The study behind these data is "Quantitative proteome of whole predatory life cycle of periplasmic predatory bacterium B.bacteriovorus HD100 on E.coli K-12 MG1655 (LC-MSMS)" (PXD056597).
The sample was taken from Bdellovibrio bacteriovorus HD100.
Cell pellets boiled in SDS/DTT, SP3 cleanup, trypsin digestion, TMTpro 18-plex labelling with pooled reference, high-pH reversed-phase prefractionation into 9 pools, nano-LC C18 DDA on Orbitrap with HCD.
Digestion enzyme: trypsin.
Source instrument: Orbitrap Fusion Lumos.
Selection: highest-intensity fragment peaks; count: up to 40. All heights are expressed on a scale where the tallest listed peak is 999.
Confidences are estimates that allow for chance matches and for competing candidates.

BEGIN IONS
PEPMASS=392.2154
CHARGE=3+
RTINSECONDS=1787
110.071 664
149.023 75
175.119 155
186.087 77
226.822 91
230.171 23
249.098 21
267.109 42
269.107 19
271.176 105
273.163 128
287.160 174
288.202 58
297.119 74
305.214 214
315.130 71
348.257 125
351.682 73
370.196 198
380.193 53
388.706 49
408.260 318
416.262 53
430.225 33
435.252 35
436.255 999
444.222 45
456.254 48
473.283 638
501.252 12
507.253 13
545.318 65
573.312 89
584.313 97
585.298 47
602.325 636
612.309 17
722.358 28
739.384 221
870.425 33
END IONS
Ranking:
* [TMTpro]-MHEGQIR [0.60]
* [TMTpro]-MHEGQLR [0.35]
Neutral mass: 1173.624 Da
Peak annotations for the first candidate: 175.119 -> y1, 288.202 -> y2, 416.262 -> y3, 473.283 -> y4, 602.325 -> y5, 739.384 -> y6, 370.196 -> y6^2, 436.255 -> b1, 573.312 -> b2, 287.160 -> b2^2, 351.682 -> b3^2, 380.193 -> b4^2, 444.222 -> b5^2, 271.176 -> y2-NH3, 456.254 -> y4-NH3, 584.313 -> y5-H2O, 585.298 -> y5-NH3, 722.358 -> y6-NH3, 408.260 -> a1, 545.318 -> a2, 186.087 -> internal GQ, 249.098 -> internal HE-H2O, 267.109 -> internal HE, 297.119 -> internal EGQ-H2O, 315.130 -> internal EGQ, 110.071 -> imm H, 305.214 -> cleaved tag